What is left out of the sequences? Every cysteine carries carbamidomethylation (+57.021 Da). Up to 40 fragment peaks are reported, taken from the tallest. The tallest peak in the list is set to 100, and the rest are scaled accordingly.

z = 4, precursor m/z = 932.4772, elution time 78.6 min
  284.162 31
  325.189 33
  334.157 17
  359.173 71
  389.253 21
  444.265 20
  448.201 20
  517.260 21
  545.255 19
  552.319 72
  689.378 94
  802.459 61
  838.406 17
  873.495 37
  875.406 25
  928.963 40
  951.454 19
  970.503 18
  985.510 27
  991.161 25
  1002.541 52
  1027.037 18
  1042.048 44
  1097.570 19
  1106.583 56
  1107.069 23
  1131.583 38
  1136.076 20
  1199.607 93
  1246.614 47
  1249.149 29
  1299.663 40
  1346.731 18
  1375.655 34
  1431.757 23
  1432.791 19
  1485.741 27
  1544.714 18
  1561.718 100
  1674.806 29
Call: IPNFWVTTFVN(deam)HPQVSALLGEEDEEALHYLTR (low, 50%); alternatively IPNFWVTTFVNHPQ(deam)VSALLGEEDEEALHYLTR (very low, 35%)
Protein match: Protein SET (SET, Q01105) | Species: Homo sapiens | Measured neutral mass: 3725.880 Da
Annotated peaks for the leading candidate:
m/z 325.189: b3
m/z 334.157: FW internal
m/z 359.173: PNF internal
m/z 389.253: y3
m/z 448.201: NFW internal
m/z 545.255: PNFW internal
m/z 552.319: y4
m/z 689.378: y5
m/z 802.459: y6
m/z 873.495: y7
m/z 970.503: b17²⁺
m/z 985.510: y8-NH3
m/z 1002.541: y8
m/z 1027.037: b18²⁺
m/z 1106.583: b9
m/z 1131.583: y9
m/z 1246.614: y10
m/z 1375.655: y11
m/z 1485.741: y26²⁺
m/z 1544.714: y13-NH3
m/z 1561.718: y13
m/z 1674.806: y14

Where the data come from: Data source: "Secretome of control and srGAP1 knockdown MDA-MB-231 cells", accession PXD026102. Source species: Homo sapiens. Peptides were produced with trypsin as the protease. The instrument in this experiment was Q Exactive HF.